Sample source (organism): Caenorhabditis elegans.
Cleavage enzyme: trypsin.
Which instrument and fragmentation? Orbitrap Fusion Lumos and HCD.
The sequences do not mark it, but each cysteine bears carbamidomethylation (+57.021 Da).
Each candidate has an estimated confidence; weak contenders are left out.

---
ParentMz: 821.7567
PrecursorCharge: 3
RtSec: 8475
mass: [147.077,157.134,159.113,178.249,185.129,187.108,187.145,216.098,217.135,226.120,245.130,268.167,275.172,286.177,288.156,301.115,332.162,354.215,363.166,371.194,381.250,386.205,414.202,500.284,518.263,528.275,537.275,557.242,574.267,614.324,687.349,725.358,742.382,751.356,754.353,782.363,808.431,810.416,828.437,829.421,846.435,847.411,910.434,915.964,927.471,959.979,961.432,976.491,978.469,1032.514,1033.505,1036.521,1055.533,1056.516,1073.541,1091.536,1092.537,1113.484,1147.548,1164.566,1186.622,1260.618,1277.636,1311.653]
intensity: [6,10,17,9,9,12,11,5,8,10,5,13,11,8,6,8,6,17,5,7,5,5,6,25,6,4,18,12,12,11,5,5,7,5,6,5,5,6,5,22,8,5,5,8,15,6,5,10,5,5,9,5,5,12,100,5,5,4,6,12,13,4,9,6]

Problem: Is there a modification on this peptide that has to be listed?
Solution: None.

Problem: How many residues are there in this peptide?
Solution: Length: 22 residues.

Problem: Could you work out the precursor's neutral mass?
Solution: Neutral mass: 2462.248 Da; formula: (m/z − 1.00728) × 3.

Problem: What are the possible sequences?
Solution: SVTTFNTLGENILPFSQNPQKQ
Confidence: 99%

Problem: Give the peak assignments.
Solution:
| m/z | ion |
|---|---|
| 147.077 | y1 |
| 275.172 | y2 |
| 500.284 | y4 |
| 614.324 | y5 |
| 742.382 | y6 |
| 829.421 | y7 |
| 976.491 | y8 |
| 1073.541 | y9 |
| 537.275 | y9^2 |
| 1186.622 | y10 |
| 187.108 | b2 |
| 288.156 | b3 |
| 751.356 | b7 |
| 1164.566 | b11 |
| 1277.636 | b12 |
| 386.205 | y3-NH3 |
| 725.358 | y6-NH3 |
| 1055.533 | y9-H2O |
| 1056.516 | y9-NH3 |
| 528.275 | y9-H2O^2 |
| 371.194 | b4-H2O |
| 518.263 | b5-H2O |
| 846.435 | b8-H2O |
| 847.411 | b8-NH3 |
| 1032.514 | b10-H2O |
| 1147.548 | b11-NH3 |
| 1260.618 | b12-NH3 |
| 159.113 | a2 |
| 216.098 | internal NT |
| 217.135 | internal PF-CO |
| 226.120 | internal PQ |
| 245.130 | internal PF |
| 301.115 | internal GEN |
| 332.162 | internal PFS |
| 354.215 | internal PQK |
| 363.166 | internal TFN |
| 414.202 | internal LGEN |
| 574.267 | internal PFSQN |

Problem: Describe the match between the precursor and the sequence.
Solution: m/z (calc) = 821.7553; error = +1.7 ppm.

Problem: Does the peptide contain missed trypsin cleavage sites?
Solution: 1: after K21.

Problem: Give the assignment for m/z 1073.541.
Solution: The ion observed at m/z 1073.541 is y9. It represents the last 9 residues (PFSQNPQKQ), charge 1+.

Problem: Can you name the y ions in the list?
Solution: y1, y2, y4, y5, y6, y7, y8, y9 and y10.